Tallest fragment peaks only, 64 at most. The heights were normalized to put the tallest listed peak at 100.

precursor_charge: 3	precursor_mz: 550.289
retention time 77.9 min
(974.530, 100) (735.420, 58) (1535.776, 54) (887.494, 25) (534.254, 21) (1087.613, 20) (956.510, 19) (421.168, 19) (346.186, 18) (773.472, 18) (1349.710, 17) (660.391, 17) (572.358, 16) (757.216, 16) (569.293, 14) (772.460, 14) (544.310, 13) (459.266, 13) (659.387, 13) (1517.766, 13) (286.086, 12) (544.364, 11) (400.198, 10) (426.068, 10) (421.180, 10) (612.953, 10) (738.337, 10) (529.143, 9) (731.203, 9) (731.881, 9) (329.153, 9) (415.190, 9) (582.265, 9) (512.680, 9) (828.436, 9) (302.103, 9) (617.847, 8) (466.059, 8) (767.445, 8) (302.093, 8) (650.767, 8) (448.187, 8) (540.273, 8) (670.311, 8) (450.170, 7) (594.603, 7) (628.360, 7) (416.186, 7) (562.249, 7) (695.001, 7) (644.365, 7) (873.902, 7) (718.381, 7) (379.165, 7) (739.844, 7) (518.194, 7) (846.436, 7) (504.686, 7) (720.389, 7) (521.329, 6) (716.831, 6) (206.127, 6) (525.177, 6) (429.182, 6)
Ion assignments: 415.190 -> b4+, 534.254 -> a5+, 544.310 -> y9++, 544.364 -> y4+, 562.249 -> b5+, 617.847 -> y10++, 659.387 -> y5+, 772.460 -> y6+, 887.494 -> y7+, 956.510 -> y8-H2O+, 974.530 -> y8+, 1087.613 -> y9+, 1349.710 -> y11+, 1517.766 -> y13-H2O+, 1535.776 -> y13+
Leading candidate: IGEDFISDLDQLRK
Chance of being right: 0.99
Other possibilities: nothing close
Mods: none
Elemental formula: C72H117N19O25
Monoisotopic mass: 1647.8468 Da
Intensity explained: 41%
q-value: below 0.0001
Organism: Homo sapiens
Measured neutral mass: 1647.845 Da
Residues the ladder does not order: G2-E3, Q11-K14

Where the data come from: Sampled organism(s): Homo sapiens. Recorded for this sample: material: cerebral cortex; clinical group: Alzheimer disease; extract: sarkosyl-insoluble fraction. The digest was prepared with trypsin. Tandem mass spectra were obtained on timsTOF Pro.